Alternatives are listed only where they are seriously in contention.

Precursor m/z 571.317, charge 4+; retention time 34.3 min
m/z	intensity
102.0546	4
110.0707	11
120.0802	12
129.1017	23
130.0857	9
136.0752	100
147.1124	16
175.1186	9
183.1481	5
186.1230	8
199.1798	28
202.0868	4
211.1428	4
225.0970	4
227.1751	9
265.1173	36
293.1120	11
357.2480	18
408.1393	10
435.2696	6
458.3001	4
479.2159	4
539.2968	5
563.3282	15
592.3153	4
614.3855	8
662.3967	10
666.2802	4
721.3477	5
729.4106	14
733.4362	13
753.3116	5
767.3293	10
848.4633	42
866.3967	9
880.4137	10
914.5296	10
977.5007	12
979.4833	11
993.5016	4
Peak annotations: 102.0546 E immonium, 110.0707 H immonium, 129.1017 y(1)-H2O+, 130.0857 y(1)-NH3+, 136.0752 Y immonium, 147.1124 y(1)+, 183.1481 int(PI-CO), 186.1230 int(GK), 199.1798 a(2)+, 211.1428 int(PI), 225.0970 int(SH), 227.1751 b(2)+, 357.2480 y(3)+, 458.3001 y(4)+, 539.2968 y(10)++, 614.3855 y(6)+, 729.4106 y(7)+, 914.5296 y(9)+, 993.5016 b(9)+
Proposed sequence: ILLSHGEENVIYGKDGVTPIK
Est. probability: 0.90
Close rivals: none
PTMs: none | Elemental formula: C103H168N26O32 | Backbone bonds with an ion: 9 of 20 | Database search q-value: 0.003 | From protein: Caspase-7 (CASP7, P55210) | Protein positions: 140-160 | Precursor neutral mass: 2281.239 Da | Specificity: one end was not made by the enzyme | Residues whose order the peaks leave open: L3-N9, V10-I11, G13-K14, G16-V17, P19-I20

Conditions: The sample originates from Homo sapiens. Enzymatic digestion was performed using trypsin. Recorded with HCD fragmentation (instrument: LTQ Orbitrap Velos).